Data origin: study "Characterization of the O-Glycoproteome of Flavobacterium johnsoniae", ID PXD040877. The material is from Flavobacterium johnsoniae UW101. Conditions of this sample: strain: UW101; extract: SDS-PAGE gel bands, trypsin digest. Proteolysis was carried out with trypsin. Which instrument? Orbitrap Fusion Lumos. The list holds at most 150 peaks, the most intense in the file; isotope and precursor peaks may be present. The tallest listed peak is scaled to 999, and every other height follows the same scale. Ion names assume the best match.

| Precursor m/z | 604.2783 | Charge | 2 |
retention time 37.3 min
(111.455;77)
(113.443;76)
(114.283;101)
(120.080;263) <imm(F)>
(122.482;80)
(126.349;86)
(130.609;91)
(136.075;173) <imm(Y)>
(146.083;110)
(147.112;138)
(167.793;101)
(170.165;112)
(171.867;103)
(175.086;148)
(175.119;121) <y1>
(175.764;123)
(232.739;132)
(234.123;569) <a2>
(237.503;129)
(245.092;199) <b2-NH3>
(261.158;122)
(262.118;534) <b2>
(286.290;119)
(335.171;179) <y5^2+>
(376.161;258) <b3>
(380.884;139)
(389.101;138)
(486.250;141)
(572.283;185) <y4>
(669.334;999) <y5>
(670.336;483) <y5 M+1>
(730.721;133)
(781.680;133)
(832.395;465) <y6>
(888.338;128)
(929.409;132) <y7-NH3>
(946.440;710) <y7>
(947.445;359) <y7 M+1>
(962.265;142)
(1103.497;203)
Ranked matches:
1) NFNYPYFSR (0.99)
Mass error: -3.1 ppm
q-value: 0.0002
From protein: Membrane bound O-acyl transferase, MBOAT family protein (Fjoh_0302, A5FN90)
Location: 268-276
Observed mass: 1206.542 Da
Order not fixed by the main ion series: N1-F2, Y6-S8